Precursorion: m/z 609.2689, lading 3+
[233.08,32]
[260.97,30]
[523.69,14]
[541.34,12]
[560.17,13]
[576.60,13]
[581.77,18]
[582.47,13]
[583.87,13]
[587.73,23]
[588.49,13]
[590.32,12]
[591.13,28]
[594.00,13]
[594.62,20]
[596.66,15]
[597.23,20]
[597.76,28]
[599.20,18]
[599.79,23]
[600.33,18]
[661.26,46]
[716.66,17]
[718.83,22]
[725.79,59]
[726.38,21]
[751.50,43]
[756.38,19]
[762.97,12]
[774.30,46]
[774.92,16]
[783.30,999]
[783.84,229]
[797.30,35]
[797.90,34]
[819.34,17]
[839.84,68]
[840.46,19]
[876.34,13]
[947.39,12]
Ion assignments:
mz,ion
783.30,y14++
839.84,y15++
725.79,y13++
774.30,y14-H2O++
233.08,a2
260.97,b2
Best match: FLDEDM(ox)TSDHNVTTGK
Match confidence: good
Elemental formula: C75H116N20O31S
Calculated mass: 1824.7836 Da
Precursor mass error: +0.7 ppm
Bond coverage: 3 of 15
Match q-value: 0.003
Source protein: CTP synthase (pyrG, Q9HP32)
Location: 89-104

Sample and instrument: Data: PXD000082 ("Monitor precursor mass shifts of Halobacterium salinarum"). Species in the dataset: Halobacterium salinarum and Homo sapiens. Proteins were subjected to digestion with trypsin. MS/MS on LTQ Orbitrap, fragmentation by CID. Fragments were measured at unit resolution, so match them within 0.5 m/z.